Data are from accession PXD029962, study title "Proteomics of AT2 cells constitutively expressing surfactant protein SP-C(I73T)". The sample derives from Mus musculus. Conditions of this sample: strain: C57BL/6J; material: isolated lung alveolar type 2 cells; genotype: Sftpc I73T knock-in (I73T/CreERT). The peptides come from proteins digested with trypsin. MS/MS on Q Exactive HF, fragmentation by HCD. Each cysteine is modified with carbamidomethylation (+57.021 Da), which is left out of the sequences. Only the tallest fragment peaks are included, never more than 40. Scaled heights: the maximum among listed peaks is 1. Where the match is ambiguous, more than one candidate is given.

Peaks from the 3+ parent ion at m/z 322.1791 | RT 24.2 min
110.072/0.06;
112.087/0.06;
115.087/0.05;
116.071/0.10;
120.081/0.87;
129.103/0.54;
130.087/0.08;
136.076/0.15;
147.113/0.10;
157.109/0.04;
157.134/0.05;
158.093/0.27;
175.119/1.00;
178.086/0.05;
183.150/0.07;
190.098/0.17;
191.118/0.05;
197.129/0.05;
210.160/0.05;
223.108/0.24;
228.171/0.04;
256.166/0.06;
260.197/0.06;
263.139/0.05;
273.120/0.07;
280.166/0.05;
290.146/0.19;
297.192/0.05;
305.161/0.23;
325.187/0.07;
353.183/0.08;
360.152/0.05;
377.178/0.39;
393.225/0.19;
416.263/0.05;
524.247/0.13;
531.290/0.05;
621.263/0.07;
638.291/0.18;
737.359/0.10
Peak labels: 112.09 is immonium R-NH3; 120.08 is immonium F; 157.11 is y1-H2O; 158.09 is y1-NH3; 175.12 is y1; 210.16 is b2-H2O; 228.17 is b2; 273.12 is y2-NH3; 290.15 is y2; 360.15 is y3-NH3; 377.18 is y3; 524.25 is y4; 621.26 is y5-NH3; 638.29 is y5; 737.36 is y6
Putative IDs:
1. VKVNFSDR, probability 95%
Chemical formula: C42H69N13O13
Monoisotopic mass: 963.5138 Da
Error: +1.7 ppm
Share of listed intensity explained: 57%
Cleavages seen: 6 of 7
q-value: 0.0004
Source protein: Fermitin family homolog 2 (Fermt2, Q8CIB5)
Position in protein: 111-118
Taxon: Mus musculus
Measured neutral mass: 963.515 Da